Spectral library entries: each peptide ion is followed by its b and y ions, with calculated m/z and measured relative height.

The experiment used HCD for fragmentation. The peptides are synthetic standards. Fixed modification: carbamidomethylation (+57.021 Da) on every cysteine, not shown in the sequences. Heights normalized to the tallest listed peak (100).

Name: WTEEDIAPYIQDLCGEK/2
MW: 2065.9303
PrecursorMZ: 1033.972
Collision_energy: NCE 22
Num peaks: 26
147.113 2 y1
288.134 3 b2
333.177 3 y3
417.177 2 b3
493.208 3 y4
546.219 6 b4
606.292 3 y5
647.311 2 y11²⁺
661.246 11 b5
721.319 6 y6
774.330 19 b6
845.368 34 b7
849.377 11 y7
890.409 4 y15²⁺
940.933 1 y16²⁺
962.461 5 y8
1105.484 3 b9
1125.525 3 y9
1218.568 5 b10
1222.577 100 y10
1293.614 48 y11
1346.626 2 b11
1406.698 8 y12
1521.725 5 y13
1650.768 4 y14
1779.811 2 y15

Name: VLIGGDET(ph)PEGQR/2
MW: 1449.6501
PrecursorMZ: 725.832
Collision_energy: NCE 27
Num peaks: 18
175.119 9 y1
213.160 87 b2
326.244 12 b3
360.199 16 y3
383.265 4 b4
534.703 6 y9²⁺
563.214 13 y10²⁺
586.294 57 y5
619.756 100 y11²⁺
676.298 23 y12²⁺
684.356 3 b7
767.308 4 y6
896.351 8 y7
1011.378 5 y8
1068.399 21 y9
1091.466 3 b10
1125.421 100 y10
1238.505 41 y11

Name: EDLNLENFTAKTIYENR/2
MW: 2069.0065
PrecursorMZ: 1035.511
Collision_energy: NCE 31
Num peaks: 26
175.119 20 y1
245.077 27 b2
289.162 47 y2
358.161 20 b3
418.204 33 y3
472.204 53 b4
581.268 87 y4
585.288 33 b5
678.849 20 y11²⁺
694.352 40 y5
714.330 13 b6
743.370 27 y12²⁺
795.400 100 y6
799.912 40 y13²⁺
828.373 7 b7
856.934 40 y14²⁺
913.476 80 y15²⁺
923.495 53 y7
970.989 13 y16²⁺
975.442 13 b8
994.532 67 y8
1095.579 100 y9
1242.648 53 y10
1356.691 80 y11
1485.733 67 y12
1598.817 13 y13

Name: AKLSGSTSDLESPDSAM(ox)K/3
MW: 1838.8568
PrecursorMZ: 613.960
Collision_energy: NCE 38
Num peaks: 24
147.113 15 y1
200.139 27 b2
294.148 32 y2
313.223 13 b3
332.652 66 y6²⁺
365.185 21 y3
376.168 7 y7²⁺
400.255 11 b4
452.217 43 y4
457.277 3 b5
497.232 3 y9²⁺
544.309 10 b6
567.244 33 y5
637.317 2 b13²⁺
645.357 8 b7
664.297 84 y6
732.389 7 b8
751.329 51 y7
847.416 100 b9
880.372 21 y8
960.500 14 b10
993.456 3 y9
1089.542 4 b11
1176.574 2 b12

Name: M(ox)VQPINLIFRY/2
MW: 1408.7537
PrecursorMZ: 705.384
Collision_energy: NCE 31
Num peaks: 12
247.111 11 b2
338.182 2 y2
375.170 19 b3
485.251 6 y3
518.303 2 y8²⁺
598.335 6 y4
711.419 4 y5
825.462 11 y6
938.546 4 y7
1035.599 100 y8
1163.657 24 y9
1262.726 2 y10

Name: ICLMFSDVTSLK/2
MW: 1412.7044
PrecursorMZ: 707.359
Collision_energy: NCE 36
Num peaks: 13
147.113 9 y1
260.197 6 y2
274.122 100 b2
347.229 20 y3
387.206 23 b3
448.277 34 y4
547.345 19 y5
662.372 9 y6
749.404 29 y7
896.472 47 y8
1027.513 48 y9
1140.597 34 y10
1300.628 7 y11